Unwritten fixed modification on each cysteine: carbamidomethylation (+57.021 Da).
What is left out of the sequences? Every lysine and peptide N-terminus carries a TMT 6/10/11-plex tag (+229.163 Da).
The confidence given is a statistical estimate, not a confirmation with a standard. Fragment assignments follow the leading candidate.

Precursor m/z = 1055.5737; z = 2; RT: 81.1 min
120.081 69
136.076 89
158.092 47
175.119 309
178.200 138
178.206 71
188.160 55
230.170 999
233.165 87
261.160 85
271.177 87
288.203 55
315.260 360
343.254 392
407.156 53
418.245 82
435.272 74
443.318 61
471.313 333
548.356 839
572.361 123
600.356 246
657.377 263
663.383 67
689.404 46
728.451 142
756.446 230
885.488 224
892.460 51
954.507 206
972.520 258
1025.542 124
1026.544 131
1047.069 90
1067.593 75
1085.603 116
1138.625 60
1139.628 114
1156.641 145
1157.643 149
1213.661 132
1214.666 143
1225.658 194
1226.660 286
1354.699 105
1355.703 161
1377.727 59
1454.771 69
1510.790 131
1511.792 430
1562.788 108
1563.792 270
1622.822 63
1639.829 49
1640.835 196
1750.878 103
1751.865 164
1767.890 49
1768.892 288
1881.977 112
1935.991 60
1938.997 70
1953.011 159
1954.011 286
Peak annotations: y1 (175.119); y2 (288.203); y3 (435.272); y4 (548.356); y5 (663.383); y8 (954.507); y9 (1025.542); y10 (1138.625); y11 (1225.658); y12 (1354.699); y14 (1510.790); y15 (1639.829); y16 (1767.890); b1 (343.254); b2 (471.313); b3 (600.356); b4 (657.377); b5 (756.446); b6 (885.488); b7 (972.520); b8 (1085.603); b9 (1156.641); b10 (1213.661); b13 (1562.788); y1-NH3 (158.092); y2-NH3 (271.177); y3-NH3 (418.245); y16-NH3 (1750.878); b8-H2O (1067.593); a1 (315.260); a2 (443.318); a3 (572.361); a5 (728.451); precursor-NH3++ (1047.069); int(IF-CO) (233.165); int(IF) (261.160); int(GYAD) (407.156); imm F (120.081); imm Y (136.076); cleaved tag (230.170); y9 iso1 (1026.544); b9 iso1 (1157.643); b10 iso1 (1214.666); y11 iso1 (1226.660); y12 iso1 (1355.703)
Sequence: IQEGVESLAGYADIFLR (firm)
Mods: only the fixed ones; Formula: C93[13C]4H153N22[15N]O29; Calculated mass: 2109.1309 Da; Error: +0.9 ppm; Cleavages seen: 15 of 16; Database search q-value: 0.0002; Taxon: Mus musculus; Precursor neutral mass: 2109.133 Da

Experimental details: Species sampled: Mus musculus. The sample: run type: fraction series; material: liver; genotype: Hlcs floxed; time: 24 h fasted; tmt mix: eGFP-injected control and iCre-injected Hlcs liver knockout; fraction: 10. Digestion of the proteins employed trypsin. The instrument in this experiment was Orbitrap Fusion Lumos; ions were fragmented by HCD.